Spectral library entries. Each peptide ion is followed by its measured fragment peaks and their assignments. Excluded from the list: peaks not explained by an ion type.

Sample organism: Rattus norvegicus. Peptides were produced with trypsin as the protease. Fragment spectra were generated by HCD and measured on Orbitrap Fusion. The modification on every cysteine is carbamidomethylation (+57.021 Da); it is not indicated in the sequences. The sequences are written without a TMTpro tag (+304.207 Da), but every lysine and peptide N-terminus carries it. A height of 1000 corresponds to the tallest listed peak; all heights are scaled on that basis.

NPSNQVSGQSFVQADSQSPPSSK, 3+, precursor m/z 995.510
```
mass=157.0970;height=69 [int(PS-CO)]
mass=185.0920;height=46 [int(PS)]
mass=198.0870;height=54 [int(QS-H2O)]
mass=200.1028;height=45 [int(QA)]
mass=216.0978;height=44 [int(QS)]
mass=273.1187;height=50 [int(SGQ)]
mass=305.2141;height=192 [intact tag]
mass=361.7216;height=175 [y4++]
mass=391.2619;height=53 [a1]
mass=410.2480;height=729 [y5++]
mass=419.2571;height=531 [b1]
mass=427.1934;height=55 [int(PSNQ)]
mass=451.3196;height=372 [y1]
mass=520.3411;height=46 [y2-H2O]
mass=538.3513;height=183 [y2]
mass=603.3419;height=98 [b3]
mass=625.3835;height=181 [y3]
mass=717.3843;height=129 [b4]
mass=722.4361;height=424 [y4]
mass=819.4883;height=1000 [y5]
mass=845.4427;height=240 [b5]
mass=906.5195;height=355 [y6]
mass=944.5103;height=260 [b6]
mass=1031.5424;height=158 [b7]
mass=1088.5667;height=48 [b8]
mass=1216.6250;height=95 [b9]
mass=1236.6388;height=48 [y9]
mass=1285.6427;height=53 [b10-H2O]
mass=1303.6503;height=42 [b10]
```
Confidence: secure, 99%

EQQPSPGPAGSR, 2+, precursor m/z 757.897
```
mass=158.0922;height=140 [y1-NH3]
mass=175.1188;height=393 [y1]
mass=226.1184;height=100 [int(GPA)]
mass=302.1456;height=111 [y3-NH3]
mass=305.2141;height=236 [intact tag]
mass=319.1720;height=157 [y3]
mass=323.1712;height=170 [int(PGPA)]
mass=406.2620;height=282 [a1]
mass=434.2567;height=1000 [b1]
mass=470.2350;height=126 [y5-NH3]
mass=487.2616;height=203 [y5]
mass=534.3199;height=151 [a2]
mass=562.3146;height=476 [b2]
mass=624.3092;height=454 [y7-NH3]
mass=641.3357;height=492 [y7]
mass=662.3785;height=217 [a3]
mass=690.3733;height=752 [b3]
mass=825.4200;height=904 [y9]
mass=874.4570;height=295 [b5]
mass=954.4812;height=211 [b6-NH3]
mass=1064.5187;height=129 [y11-NH3]
mass=1081.5378;height=244 [y11]
```
Confidence: secure, 99%